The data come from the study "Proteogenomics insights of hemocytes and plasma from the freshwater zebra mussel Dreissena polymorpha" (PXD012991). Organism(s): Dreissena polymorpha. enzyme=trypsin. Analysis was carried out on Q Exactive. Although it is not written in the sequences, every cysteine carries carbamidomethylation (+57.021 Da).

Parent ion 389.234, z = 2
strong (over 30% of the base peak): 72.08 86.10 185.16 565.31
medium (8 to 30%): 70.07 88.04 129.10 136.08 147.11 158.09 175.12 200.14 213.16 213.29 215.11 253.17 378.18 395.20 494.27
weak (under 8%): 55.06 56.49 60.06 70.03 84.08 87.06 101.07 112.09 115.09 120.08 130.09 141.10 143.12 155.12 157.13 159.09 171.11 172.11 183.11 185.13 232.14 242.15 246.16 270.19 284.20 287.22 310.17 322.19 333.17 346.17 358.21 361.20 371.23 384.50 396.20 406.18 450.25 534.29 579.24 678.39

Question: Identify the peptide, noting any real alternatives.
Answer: VLAVYGR
ID confidence: 99%
Other contenders: none found

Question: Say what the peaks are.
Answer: y1 at 175.12, y2 at 232.14, y3 at 395.20, y4 at 494.27, y5 at 565.31, y6 at 678.39, b2 at 213.16, b3 at 284.20, y1-17 at 158.09, y2-17 at 215.11, y3-17 at 378.18, a2 at 185.16, int. AV-28 at 143.12, int. LA-28 at 157.13, int. AV at 171.11, int. LA at 185.13, imm(V) at 72.08, imm(L/I) at 86.10, imm(R-17) at 112.09, imm(Y) at 136.08

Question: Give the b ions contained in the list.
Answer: b2 and b3.

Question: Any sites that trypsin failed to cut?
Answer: Count: 0.

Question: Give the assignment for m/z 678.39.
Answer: m/z 678.39 is y6: the last 6 residues (LAVYGR), charge 1+.

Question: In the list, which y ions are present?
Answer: y1, y2, y3, y4, y5 and y6.